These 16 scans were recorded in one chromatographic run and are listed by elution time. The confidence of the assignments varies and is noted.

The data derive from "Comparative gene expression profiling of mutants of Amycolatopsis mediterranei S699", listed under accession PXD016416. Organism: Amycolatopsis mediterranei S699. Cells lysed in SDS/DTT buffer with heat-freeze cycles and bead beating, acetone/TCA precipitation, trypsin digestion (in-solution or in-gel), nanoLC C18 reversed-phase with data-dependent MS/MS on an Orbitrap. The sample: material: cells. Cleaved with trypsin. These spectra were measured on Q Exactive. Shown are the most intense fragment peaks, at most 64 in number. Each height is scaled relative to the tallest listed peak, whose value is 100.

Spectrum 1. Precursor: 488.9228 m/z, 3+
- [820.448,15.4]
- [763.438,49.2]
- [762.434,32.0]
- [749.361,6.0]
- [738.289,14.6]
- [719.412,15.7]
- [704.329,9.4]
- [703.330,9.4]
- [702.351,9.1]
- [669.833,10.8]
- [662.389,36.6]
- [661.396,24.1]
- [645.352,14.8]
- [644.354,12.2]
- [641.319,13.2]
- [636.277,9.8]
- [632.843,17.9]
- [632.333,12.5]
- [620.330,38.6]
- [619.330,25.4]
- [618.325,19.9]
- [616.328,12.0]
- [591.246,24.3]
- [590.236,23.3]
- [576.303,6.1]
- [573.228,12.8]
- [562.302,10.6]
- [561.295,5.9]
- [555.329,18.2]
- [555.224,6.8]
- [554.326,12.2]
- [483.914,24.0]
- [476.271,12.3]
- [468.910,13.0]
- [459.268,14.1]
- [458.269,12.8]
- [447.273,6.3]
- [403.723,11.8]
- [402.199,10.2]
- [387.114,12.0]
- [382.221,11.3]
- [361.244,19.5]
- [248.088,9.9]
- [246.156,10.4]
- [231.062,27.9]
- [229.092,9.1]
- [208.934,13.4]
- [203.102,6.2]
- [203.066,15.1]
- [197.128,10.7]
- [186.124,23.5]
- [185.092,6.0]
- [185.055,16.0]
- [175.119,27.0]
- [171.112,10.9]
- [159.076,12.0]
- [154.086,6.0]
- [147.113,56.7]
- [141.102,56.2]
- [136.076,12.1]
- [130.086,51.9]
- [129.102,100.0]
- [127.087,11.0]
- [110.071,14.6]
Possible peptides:
- (+57.02)-KDDSSITGKDTLK | tentative, 45%
- KD(+57.02)DSSITGKDTLK | speculative, 10%
- K(+57.02)DDSSITGKDTLK | speculative, 10%
- KDD(+57.02)SSITGKDTLK | speculative, 10%
Interpreted peaks for the leading candidate: y1-H2O = 129.102, y1-NH3 = 130.086, y1 = 147.113, b1 = 186.124, y3 = 361.244, internal TGKD = 402.199, y4 = 476.271, b5 = 590.236, y6-NH3 = 644.354, b6 = 703.330, y7 = 762.434

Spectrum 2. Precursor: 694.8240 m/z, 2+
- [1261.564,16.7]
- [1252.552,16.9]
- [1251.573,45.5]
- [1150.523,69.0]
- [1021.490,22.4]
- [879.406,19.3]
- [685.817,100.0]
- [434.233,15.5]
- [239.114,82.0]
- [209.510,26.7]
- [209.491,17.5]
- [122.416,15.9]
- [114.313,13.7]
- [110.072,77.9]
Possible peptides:
- HTEAAAATSDSTAR | good, 90%
Mods: none
Residues the ladder does not order: A6-D10, S11-R14
Interpreted peaks: imm. H = 110.072, b2 = 239.114, y4 = 434.233, parent-H2O++ = 685.817, y9 = 879.406, y11 = 1021.490, y12 = 1150.523, y13 = 1251.573

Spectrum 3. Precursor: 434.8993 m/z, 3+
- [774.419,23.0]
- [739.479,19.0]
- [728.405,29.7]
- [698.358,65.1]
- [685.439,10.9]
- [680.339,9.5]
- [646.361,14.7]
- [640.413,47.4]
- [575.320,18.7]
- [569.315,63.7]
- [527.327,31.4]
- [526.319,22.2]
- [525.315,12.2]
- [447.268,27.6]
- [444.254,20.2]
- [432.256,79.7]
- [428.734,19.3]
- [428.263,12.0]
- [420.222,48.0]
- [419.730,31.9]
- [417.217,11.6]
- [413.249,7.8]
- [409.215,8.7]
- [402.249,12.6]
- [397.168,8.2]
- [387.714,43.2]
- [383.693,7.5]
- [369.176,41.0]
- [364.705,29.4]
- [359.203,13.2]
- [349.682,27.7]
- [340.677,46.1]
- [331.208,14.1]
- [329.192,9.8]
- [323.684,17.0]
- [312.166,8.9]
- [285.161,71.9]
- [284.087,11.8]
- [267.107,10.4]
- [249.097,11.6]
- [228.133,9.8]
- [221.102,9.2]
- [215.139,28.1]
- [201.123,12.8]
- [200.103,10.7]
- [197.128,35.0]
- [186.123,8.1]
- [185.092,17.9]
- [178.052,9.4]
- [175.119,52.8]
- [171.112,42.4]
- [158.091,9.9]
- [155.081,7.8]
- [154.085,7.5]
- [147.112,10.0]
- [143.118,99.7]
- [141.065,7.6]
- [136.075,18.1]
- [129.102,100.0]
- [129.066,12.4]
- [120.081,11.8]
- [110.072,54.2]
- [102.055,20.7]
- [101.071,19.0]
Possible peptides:
- EGDILGAAQSGKR isolated at M+1 | firm, 99%
Mods: none
Residues the ladder does not order: E1-I4, S10-K12
Interpreted peaks: imm. Q = 101.071, a1 = 102.055, y1-NH3 = 158.091, y1 = 175.119, b3-H2O = 284.087, y6++ = 323.684, y7++ = 359.203, y8++ = 387.714, b4-H2O = 397.168, y9++ = 444.254, y4 = 447.268, y5 = 575.320, y6 = 646.361, y8 = 774.419

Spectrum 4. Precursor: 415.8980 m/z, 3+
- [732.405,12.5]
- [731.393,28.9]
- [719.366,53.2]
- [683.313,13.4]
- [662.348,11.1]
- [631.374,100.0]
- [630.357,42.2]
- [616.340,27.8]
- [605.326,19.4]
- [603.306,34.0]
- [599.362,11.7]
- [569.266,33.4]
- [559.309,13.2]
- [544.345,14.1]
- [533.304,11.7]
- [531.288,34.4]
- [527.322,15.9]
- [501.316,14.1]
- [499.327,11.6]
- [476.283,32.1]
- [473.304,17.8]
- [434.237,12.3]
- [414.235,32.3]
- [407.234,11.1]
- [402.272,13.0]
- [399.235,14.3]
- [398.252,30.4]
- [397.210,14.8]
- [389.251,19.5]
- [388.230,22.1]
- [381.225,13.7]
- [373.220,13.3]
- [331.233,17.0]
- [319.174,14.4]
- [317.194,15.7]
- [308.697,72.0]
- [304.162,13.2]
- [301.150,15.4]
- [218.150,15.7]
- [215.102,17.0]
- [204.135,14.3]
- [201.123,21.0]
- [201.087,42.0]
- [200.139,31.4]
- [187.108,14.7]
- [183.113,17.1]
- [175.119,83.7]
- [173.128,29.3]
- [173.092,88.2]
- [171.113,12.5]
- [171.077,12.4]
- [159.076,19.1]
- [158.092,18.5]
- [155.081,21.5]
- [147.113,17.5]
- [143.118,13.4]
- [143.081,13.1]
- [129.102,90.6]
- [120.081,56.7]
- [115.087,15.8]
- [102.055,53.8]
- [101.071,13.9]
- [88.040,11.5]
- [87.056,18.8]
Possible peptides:
- KVDALNESGKK(+57.02) | speculative, 35%
Interpreted peaks: imm. N = 87.056, imm. D = 88.040, imm. E = 102.055, y1-NH3 = 187.108, y1 = 204.135, y3 = 389.251, b4-NH3 = 397.210, b4 = 414.235, y4 = 476.283, a5 = 499.327, b5 = 527.322, y5 = 605.326, y6 = 719.366

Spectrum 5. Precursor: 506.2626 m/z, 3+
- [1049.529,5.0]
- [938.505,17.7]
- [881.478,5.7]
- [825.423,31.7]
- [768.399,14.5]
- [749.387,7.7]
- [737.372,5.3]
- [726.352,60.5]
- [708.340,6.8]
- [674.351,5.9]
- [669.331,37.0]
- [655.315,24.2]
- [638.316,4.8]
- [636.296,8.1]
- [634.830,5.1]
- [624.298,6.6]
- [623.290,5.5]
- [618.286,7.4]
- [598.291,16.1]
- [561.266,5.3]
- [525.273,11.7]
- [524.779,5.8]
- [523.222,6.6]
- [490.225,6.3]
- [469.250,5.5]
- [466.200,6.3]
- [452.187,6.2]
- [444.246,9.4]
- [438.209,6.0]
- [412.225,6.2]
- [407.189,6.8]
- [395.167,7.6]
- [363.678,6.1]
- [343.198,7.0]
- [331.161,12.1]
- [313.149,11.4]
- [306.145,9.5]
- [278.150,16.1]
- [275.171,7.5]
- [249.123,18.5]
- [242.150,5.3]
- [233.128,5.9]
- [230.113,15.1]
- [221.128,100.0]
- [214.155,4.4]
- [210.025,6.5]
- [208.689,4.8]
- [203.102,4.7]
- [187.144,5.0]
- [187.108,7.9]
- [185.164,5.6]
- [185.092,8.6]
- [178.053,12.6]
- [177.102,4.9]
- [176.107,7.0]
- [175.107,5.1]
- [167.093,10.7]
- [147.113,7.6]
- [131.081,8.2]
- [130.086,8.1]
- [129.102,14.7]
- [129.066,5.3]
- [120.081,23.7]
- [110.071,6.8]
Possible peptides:
- TFTTQLVAGEH(+57.02)AGK | tentative, 60%
- TFTTQLVAGE(+57.02)HAGK | speculative, 15%
Interpreted peaks for the leading candidate: imm. H = 110.071, imm. F = 120.081, internal AG = 129.066, y1-H2O = 129.102, y1-NH3 = 130.086, y1 = 147.113, internal TT-CO = 175.107, internal TT-H2O = 185.092, y2-NH3 = 187.108, internal TT = 203.102, internal QL-CO = 214.155, a2 = 221.128, internal TQ = 230.113, internal QL = 242.150, b2 = 249.123, y3 = 275.171, internal TTQ-H2O = 313.149, internal TTQ = 331.161, internal TQL = 343.198, y7++ = 363.678, internal EH(+57.02)A = 395.167, internal TTQL = 444.246, internal AGEH(+57.02) = 452.187, y4 = 469.250, y10-H2O++ = 524.779, y10-NH3++ = 525.273, b5-H2O = 561.266, y5 = 598.291, y12++ = 634.830, y6 = 655.315, b6-H2O = 674.351, y7-H2O = 708.340, y7 = 726.352, y8 = 825.423, y9 = 938.505, y10-NH3 = 1049.529

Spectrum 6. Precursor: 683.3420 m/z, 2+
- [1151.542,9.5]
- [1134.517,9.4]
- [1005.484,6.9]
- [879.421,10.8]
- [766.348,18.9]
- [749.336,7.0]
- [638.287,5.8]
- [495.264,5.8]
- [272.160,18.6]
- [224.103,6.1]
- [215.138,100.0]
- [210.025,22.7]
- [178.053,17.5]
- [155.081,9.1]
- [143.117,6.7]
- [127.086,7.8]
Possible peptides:
- GLNTHDGALTNGPV | good, 90%
Mods: none
Residues the ladder does not order: G1-D6, G7-A8, T10-N11, P13-V14
Interpreted peaks: internal GP-CO = 127.086, a2 = 143.117, internal GP = 155.081, y2 = 215.138, y3 = 272.160, b6 = 638.287, b8 = 766.348, b9 = 879.421, b12-NH3 = 1134.517, b12 = 1151.542

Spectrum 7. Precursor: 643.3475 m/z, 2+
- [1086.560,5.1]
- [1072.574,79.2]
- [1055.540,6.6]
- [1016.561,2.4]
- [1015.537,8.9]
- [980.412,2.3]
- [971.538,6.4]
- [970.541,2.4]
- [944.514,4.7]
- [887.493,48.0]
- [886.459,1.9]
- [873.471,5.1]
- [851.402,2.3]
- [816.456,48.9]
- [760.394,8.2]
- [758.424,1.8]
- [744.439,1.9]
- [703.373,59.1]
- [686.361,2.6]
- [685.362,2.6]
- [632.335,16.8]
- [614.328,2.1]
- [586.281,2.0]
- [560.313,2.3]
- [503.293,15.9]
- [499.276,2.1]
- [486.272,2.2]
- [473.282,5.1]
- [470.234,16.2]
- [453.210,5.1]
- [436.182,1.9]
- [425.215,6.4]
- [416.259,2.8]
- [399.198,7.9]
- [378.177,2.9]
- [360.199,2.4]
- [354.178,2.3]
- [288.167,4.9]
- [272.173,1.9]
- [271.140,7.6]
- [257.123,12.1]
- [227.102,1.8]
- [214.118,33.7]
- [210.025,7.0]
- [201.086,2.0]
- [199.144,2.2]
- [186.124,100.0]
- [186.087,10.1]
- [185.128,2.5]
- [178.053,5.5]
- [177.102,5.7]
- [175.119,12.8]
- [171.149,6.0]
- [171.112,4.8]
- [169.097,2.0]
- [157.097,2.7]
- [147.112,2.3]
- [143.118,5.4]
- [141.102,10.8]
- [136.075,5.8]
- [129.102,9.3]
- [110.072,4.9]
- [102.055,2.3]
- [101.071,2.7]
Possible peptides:
- (+57.02)-GVGQAIAESGLAR | fair, 65%
Interpreted peaks: imm. Q = 101.071, imm. E = 102.055, internal VG-CO = 129.102, internal GL-CO = 143.118, internal VG = 157.097, internal GL = 171.112, y1 = 175.119, internal AI = 185.128, internal GQ = 186.087, a2 = 186.124, internal AE = 201.086, b2 = 214.118, internal GQA = 257.123, b3 = 271.140, b4 = 399.198, y4 = 416.259, b5-NH3 = 453.210, b5 = 470.234, y5-NH3 = 486.272, y10-H2O++ = 499.276, y5 = 503.293, y6-H2O = 614.328, y6 = 632.335, y7-H2O = 685.362, y7 = 703.373, y8 = 816.456, y9 = 887.493, y11-NH3 = 1055.540, y11 = 1072.574

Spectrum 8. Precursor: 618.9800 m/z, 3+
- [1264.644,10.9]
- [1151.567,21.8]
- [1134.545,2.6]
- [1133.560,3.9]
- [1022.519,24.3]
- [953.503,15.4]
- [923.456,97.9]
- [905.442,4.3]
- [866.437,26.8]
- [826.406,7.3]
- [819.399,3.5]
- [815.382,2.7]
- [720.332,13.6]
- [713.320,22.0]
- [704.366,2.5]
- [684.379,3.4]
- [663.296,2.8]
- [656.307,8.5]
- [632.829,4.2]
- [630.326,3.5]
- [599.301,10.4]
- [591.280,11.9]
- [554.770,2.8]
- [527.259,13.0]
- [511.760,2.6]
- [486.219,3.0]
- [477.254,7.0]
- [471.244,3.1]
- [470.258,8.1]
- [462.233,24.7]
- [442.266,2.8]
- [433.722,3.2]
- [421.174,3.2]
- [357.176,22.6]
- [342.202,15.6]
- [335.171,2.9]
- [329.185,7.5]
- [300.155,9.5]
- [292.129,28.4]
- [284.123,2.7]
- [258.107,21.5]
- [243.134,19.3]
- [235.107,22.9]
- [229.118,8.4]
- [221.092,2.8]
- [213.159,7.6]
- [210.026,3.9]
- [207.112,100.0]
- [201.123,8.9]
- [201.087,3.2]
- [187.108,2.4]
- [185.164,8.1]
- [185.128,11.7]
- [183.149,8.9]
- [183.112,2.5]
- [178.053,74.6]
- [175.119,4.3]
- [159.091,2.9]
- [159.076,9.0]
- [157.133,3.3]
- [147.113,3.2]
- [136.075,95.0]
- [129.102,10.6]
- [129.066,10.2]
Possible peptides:
- AYGAEVIEVPIGEH(+57.02)EGK | tentative, 45%
- AYGAEVIEVPIGEHE(+57.02)GK | speculative, 30%
Interpreted peaks for the leading candidate: internal GA = 129.066, y1-H2O = 129.102, imm. Y = 136.075, y1 = 147.113, internal VI-CO = 185.164, y2-NH3 = 187.108, internal AE = 201.087, internal EV-CO = 201.123, a2 = 207.112, internal VI = 213.159, internal YG = 221.092, internal EV = 229.118, b2 = 235.107, internal IE = 243.134, internal GAE = 258.107, b3 = 292.129, internal AEV = 300.155, internal EVI = 342.202, internal GAEV = 357.176, internal YGAE = 421.174, y8++ = 462.233, internal EVIE = 471.244, y9++ = 511.760, y4 = 527.259, b6 = 591.280, y11++ = 632.829, y5 = 656.307, b7 = 704.366, y6 = 713.320, internal PIGEH(+57.02)E = 720.332, b8-H2O = 815.382, y7 = 826.406, y8-H2O = 905.442, y8 = 923.456, y9 = 1022.519, y10-H2O = 1133.560, y10-NH3 = 1134.545, y10 = 1151.567, y11 = 1264.644

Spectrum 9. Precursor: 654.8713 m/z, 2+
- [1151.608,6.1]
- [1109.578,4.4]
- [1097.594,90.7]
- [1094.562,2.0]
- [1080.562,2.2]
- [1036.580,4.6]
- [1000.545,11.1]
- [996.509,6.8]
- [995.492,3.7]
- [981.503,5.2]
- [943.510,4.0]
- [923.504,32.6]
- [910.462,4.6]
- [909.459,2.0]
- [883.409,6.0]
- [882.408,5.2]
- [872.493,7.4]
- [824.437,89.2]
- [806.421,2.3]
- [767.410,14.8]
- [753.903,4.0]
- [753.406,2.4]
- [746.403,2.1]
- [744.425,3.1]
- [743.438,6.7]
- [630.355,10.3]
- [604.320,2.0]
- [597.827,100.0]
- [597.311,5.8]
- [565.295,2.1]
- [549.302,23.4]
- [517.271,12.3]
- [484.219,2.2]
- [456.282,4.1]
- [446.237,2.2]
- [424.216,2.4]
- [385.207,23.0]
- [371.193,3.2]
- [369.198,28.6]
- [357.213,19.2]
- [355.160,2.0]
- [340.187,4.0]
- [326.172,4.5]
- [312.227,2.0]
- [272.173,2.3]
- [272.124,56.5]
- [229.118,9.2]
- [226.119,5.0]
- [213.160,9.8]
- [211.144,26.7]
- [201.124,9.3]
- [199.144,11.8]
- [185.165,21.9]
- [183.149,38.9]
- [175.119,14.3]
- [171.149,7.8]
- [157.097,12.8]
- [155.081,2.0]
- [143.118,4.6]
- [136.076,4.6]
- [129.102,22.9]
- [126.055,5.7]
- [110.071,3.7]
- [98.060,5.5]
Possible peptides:
- LPPGAELLASSPR isolated at M+1 | firm, 99%
Mods: none
Residues the ladder does not order: none
Interpreted peaks: internal PG = 155.081, y1 = 175.119, a2 = 183.149, b2 = 211.144, internal PGA = 226.119, internal SSP = 272.124, y2 = 272.173, internal PGAE = 355.160, internal GAEL = 371.193, y4 = 446.237, y5 = 517.271, y11++ = 549.302, b6 = 565.295, y12++ = 597.827, y6 = 630.355, y7 = 743.438, y8 = 872.493, y9 = 943.510, y10 = 1000.545, b11 = 1036.580, y11-NH3 = 1080.562, y11 = 1097.594

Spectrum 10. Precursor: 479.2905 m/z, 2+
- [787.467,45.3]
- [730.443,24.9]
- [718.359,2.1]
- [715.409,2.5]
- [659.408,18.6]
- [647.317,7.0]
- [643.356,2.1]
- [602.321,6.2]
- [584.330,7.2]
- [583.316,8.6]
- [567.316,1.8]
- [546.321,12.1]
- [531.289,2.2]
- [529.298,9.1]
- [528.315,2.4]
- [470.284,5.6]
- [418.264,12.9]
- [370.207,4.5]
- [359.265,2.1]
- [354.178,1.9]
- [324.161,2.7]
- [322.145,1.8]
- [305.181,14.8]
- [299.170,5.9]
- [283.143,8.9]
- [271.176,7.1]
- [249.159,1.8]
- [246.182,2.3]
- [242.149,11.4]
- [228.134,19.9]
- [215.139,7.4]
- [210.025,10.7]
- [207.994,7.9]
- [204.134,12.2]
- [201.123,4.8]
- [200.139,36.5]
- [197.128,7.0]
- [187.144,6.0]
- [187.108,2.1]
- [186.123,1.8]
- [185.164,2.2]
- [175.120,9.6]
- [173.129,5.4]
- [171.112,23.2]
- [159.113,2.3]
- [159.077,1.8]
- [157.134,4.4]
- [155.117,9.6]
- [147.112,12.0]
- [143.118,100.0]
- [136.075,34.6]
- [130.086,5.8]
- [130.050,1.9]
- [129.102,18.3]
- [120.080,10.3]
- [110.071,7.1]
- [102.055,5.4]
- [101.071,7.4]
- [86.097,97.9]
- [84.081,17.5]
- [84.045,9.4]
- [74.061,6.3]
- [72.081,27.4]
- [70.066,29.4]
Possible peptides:
- GLGAIQLTGK | firm, 99%
Mods: none
Residues the ladder does not order: G1-L2
Interpreted peaks: imm. T = 74.061, imm. Q-NH3 = 84.045, imm. K-NH3 = 84.081, imm. L/I = 86.097, imm. Q = 101.071, y1-H2O = 129.102, y1-NH3 = 130.086, a2 = 143.118, y1 = 147.112, internal TG = 159.077, b2 = 171.112, y2-H2O = 186.123, y2-NH3 = 187.108, internal LT-CO = 187.144, internal LT-H2O = 197.128, a3 = 200.139, y2 = 204.134, internal LT = 215.139, b3 = 228.134, internal IQ = 242.149, a4 = 271.176, b4 = 299.170, y3 = 305.181, internal GAIQ = 370.207, y4 = 418.264, parent-H2O++ = 470.284, y5-H2O = 528.315, y5-NH3 = 529.298, y5 = 546.321, y6 = 659.408, y7 = 730.443, y8 = 787.467

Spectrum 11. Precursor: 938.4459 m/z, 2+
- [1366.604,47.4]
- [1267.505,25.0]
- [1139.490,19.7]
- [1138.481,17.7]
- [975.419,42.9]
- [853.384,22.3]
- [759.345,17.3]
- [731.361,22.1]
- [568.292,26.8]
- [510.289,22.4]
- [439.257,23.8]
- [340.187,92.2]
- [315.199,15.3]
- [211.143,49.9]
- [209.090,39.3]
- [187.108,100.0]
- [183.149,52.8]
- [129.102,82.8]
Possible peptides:
- VAPLEVEYSEGEEEKPA | good, 90%
Mods: none
Residues the ladder does not order: V1-A2, P3-E5, S9-E10, G11-E14, P16-A17
Interpreted peaks: y2 = 187.108, y3 = 315.199, internal PLE = 340.187, b5 = 510.289, internal PLEVE = 568.292, internal PLEVEY = 731.361, y7 = 759.345, y15++ = 853.384, y9 = 975.419, y10 = 1138.481, y10 isotope = 1139.490, y11 = 1267.505, y12 = 1366.604

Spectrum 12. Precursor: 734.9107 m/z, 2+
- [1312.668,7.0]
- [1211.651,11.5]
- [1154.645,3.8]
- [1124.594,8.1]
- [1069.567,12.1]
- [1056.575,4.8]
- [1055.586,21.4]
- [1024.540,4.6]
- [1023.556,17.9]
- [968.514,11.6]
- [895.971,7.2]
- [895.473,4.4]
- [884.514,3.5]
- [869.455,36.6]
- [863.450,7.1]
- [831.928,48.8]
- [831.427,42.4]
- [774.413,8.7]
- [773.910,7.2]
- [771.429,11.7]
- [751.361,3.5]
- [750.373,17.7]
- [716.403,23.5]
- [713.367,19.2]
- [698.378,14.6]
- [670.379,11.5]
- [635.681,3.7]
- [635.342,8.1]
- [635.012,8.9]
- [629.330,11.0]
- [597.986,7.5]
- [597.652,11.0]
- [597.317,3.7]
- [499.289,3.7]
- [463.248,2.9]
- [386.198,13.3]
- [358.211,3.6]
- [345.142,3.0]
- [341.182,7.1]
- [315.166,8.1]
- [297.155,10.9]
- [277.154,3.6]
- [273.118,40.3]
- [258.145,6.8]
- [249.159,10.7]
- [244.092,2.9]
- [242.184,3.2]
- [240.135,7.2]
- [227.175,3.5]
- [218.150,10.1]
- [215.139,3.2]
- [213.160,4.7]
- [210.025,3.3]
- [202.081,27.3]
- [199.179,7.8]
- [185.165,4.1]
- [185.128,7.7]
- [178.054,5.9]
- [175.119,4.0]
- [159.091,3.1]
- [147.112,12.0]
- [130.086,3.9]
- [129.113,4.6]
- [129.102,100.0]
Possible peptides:
- (+57.02)-VTGVGNLTPVELGR | fair, 70%
Interpreted peaks: a1 = 129.102, imm. R = 129.113, y1 = 175.119, b2-H2O = 240.135, b2 = 258.145, b3-H2O = 297.155, b3 = 315.166, internal GNLT = 386.198, y6 = 670.379, b7 = 698.378, y7 = 771.429, y8 = 884.514, y10 = 1055.586, b11 = 1124.594, y11 = 1154.645, y12 = 1211.651

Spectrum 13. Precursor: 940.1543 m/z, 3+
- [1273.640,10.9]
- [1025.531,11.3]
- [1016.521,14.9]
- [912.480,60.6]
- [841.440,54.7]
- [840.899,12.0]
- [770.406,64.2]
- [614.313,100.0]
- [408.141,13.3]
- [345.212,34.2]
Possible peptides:
- GLPQGHGLNAATGVYEDLLAAGVPD(+57.02)PTK | tentative, 40%
Interpreted peaks: y3 = 345.212, internal YED = 408.141, y5 = 614.313, y7 = 770.406, b17++ = 840.899, y8 = 841.440, y9 = 912.480, b11 = 1016.521, b14 = 1273.640

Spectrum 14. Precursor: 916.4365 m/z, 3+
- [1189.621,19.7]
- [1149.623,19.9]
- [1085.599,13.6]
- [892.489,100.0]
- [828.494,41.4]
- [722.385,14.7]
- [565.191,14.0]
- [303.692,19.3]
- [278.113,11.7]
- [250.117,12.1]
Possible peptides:
- NYDGDVQSDTVAQGFGSLGLM(+15.99)TSVLR isolated at M+1 | tentative, 50%
Interpreted peaks: a2 = 250.117, b2 = 278.113, b5 = 565.191, y6 = 722.385, y8-CH4SO = 828.494, y8 = 892.489, y11 = 1149.623

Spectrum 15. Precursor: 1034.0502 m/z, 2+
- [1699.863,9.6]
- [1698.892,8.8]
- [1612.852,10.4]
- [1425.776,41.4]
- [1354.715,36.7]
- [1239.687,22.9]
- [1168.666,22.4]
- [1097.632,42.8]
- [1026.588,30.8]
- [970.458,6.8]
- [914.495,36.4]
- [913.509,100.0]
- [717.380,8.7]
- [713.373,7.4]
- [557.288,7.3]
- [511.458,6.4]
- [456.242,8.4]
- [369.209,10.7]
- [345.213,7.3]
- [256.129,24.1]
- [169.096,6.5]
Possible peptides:
- PASLSWADAAALPVAGETALR | firm, 99%
Mods: none
Residues the ladder does not order: P1-A2, P13-V14, A15-R21
Interpreted peaks: b2 = 169.096, b3 = 256.129, b4 = 369.209, b5 = 456.242, b7 = 713.373, y7 = 717.380, y9 = 913.509, b10 = 970.458, y10 = 1026.588, y11 = 1097.632, y12 = 1168.666, y13 = 1239.687, y14 = 1354.715, y15 = 1425.776, y17 = 1698.892

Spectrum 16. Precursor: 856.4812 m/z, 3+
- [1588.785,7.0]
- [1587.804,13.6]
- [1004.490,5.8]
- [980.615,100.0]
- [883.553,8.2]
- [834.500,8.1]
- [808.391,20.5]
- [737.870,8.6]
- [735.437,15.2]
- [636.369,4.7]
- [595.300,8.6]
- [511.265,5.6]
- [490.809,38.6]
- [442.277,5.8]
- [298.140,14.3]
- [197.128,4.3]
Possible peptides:
- GREPAPEAPVQGVDALPPGSALLVVK | tentative, 60%
Interpreted peaks: internal PV = 197.128, internal EPA = 298.140, y9++ = 442.277, y10++ = 490.809, b5 = 511.265, b12++ = 595.300, b15++ = 737.870, b8 = 808.391, y9 = 883.553, y10 = 980.615, b16 = 1587.804